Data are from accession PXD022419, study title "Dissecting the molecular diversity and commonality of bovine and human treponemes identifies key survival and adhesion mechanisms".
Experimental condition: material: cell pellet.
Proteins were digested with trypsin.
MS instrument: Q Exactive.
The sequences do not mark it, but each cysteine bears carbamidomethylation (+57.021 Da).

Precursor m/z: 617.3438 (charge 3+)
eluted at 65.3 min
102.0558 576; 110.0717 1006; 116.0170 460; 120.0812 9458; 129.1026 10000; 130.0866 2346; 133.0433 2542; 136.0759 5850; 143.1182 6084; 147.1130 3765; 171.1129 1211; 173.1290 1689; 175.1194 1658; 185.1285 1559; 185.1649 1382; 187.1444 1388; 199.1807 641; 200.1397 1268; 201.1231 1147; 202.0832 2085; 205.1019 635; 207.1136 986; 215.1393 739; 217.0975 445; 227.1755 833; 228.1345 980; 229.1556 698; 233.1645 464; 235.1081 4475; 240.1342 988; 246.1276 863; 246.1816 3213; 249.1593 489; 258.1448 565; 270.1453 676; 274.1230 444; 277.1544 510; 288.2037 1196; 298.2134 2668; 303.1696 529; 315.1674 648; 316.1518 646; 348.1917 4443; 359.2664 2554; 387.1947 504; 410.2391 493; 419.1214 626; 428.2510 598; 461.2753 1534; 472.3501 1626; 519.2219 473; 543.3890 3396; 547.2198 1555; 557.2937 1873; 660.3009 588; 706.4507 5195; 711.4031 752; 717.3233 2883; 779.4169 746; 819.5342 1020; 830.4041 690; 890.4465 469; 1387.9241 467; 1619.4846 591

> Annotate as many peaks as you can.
{"147.11": "y1", "246.18": "y2", "359.27": "y3", "472.35": "y4", "543.39": "y5", "706.45": "y6", "819.53": "y7", "171.11": "b2", "428.25": "b4", "557.29": "b5", "717.32": "b6", "830.40": "b7", "129.10": "y1-H2O", "130.09": "y1-NH3", "229.16": "y2-NH3", "410.24": "b4-H2O", "270.15": "b5-H2O++", "143.12": "a2", "298.21": "internal-AIL", "315.17": "internal-LSN", "348.19": "internal-IYA", "419.12": "internal-EEC", "461.28": "internal-IYAI", "547.22": "internal-KEEC", "102.06": "imm(E)", "133.04": "imm(C(cam))", "136.08": "imm(Y)"}

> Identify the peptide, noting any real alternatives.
{"GIKEECLSNIYAILVK": "high, 99%"}

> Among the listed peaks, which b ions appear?
b2, b4, b5, b6 and b7.

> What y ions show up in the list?
y1, y2, y3, y4, y5, y6 and y7.

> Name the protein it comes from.
Aminopeptidase (FUT82_09760, A0AAE6IU81, Treponema phagedenis), residues 200 to 215; number of other genes with the same peptide: 1.